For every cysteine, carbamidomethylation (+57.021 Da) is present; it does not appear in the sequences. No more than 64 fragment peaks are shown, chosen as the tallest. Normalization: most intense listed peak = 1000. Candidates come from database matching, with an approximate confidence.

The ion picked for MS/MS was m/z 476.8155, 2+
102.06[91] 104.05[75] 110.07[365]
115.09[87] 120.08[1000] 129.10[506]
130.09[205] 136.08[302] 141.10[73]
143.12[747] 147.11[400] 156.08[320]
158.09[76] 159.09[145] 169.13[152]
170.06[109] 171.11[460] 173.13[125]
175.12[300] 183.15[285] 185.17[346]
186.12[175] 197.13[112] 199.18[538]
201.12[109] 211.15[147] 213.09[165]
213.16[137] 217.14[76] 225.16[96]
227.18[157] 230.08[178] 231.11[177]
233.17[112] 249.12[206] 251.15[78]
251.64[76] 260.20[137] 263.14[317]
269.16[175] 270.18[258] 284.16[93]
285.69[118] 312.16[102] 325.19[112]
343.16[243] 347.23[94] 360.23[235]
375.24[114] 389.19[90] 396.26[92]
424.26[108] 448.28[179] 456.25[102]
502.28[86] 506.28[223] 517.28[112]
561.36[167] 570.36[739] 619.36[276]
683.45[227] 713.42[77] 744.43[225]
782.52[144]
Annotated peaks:
- 147.11: y1 +K
- 360.23: y4 +GGV
- 570.36: y6 +PI
- 285.69: y6^2+
- 683.45: y7 +L
- 782.52: y8 +V
- 171.11: b2 +GI
- 270.18: b3 +V
- 129.10: y1-H2O
- 130.09: y1-NH3
- 143.12: a2
- 325.19: PIGG internal
- 424.26: PIGGV internal
Top candidate: GIVLPIGGVK
Estimated confidence: 99%
PTMs: none | Calculated monoisotopic mass: 951.6117 Da | Precursor error: +5.0 ppm | Explained intensity: 31% | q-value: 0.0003 | From protein: Lon protease homolog 2, peroxisomal (CAALFM_C305360CA, Q59YV0) | Residues: 1142-1151 | Organism: Candida albicans | Precursor neutral mass: 951.616 Da | Order taken from the database: G1-I2, P5-I6, G7-V9

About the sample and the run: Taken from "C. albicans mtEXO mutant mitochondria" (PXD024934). The sample was taken from Candida albicans. The peptides come from proteins digested with trypsin. How were the spectra acquired? On LTQ Orbitrap Elite, using HCD.